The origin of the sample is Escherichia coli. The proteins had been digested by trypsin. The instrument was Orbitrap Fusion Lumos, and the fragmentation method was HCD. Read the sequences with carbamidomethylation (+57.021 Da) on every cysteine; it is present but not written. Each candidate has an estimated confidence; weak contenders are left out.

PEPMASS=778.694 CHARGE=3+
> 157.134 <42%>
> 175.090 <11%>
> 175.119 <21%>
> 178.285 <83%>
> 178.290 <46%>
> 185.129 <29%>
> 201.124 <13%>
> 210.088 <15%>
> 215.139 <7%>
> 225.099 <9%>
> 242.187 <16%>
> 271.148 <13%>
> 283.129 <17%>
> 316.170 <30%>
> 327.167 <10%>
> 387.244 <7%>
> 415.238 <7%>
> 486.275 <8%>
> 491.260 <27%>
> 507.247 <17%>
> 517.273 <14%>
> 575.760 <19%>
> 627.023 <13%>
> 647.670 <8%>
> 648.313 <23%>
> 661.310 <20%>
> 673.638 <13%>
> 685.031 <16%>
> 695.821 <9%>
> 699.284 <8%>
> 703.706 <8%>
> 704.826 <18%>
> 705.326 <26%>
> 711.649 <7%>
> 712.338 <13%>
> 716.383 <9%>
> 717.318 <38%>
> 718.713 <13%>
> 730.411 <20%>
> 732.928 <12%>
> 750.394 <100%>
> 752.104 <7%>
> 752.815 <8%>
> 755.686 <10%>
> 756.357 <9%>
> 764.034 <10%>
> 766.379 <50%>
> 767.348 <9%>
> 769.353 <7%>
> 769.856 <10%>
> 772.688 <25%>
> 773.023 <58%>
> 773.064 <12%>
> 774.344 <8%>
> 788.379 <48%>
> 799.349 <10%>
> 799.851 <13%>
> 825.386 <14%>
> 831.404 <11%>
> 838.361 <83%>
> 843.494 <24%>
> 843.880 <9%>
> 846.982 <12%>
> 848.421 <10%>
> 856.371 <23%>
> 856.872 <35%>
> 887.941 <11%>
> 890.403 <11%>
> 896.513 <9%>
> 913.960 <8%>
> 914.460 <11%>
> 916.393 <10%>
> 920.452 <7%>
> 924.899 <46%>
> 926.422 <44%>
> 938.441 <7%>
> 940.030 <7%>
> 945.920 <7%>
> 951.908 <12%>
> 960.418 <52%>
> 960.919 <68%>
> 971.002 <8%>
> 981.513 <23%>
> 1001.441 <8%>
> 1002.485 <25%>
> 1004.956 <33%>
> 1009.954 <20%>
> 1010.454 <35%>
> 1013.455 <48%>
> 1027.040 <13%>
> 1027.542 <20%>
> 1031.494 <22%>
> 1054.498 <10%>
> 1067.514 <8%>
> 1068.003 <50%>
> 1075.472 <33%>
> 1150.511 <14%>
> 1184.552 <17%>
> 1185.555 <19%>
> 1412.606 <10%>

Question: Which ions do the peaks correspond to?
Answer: a2 = 157.134, y1 = 175.119, b2 = 185.129, b3 = 316.170, a4 = 387.244, b4 = 415.238, b5 = 486.275, y5 = 517.273, y10 2+ = 575.760, y6 = 648.313, b12 2+ = 661.310, y18 3+ = 673.638, b13-H2O 2+ = 695.821, b13 2+ = 704.826, b13 2+ M+1 = 705.326, y19 3+ = 717.318, b14-H2O 2+ = 769.353, b14-H2O 2+ M+1 = 769.856, parent-H2O 3+ = 772.688, parent-NH3 3+ = 773.023, y14 2+ = 799.349, y14 2+ M+1 = 799.851, b15 2+ = 843.880, y15 2+ = 856.371, y15 2+ M+1 = 856.872, y16-NH3 2+ = 916.393, y16 2+ = 924.899, y8 = 926.422, y17-NH3 2+ = 951.908, y17 2+ = 960.418, y17 2+ M+1 = 960.919, y18-NH3 2+ = 1001.441, y18 2+ = 1009.954, y18 2+ M+1 = 1010.454, y9 = 1013.455, y19 2+ = 1075.472, y10 = 1150.511, b11 = 1184.552, b11 M+1 = 1185.555, y12 = 1412.606

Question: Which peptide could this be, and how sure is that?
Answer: AIMVAHNANFDHSFMMAAAER, 0.99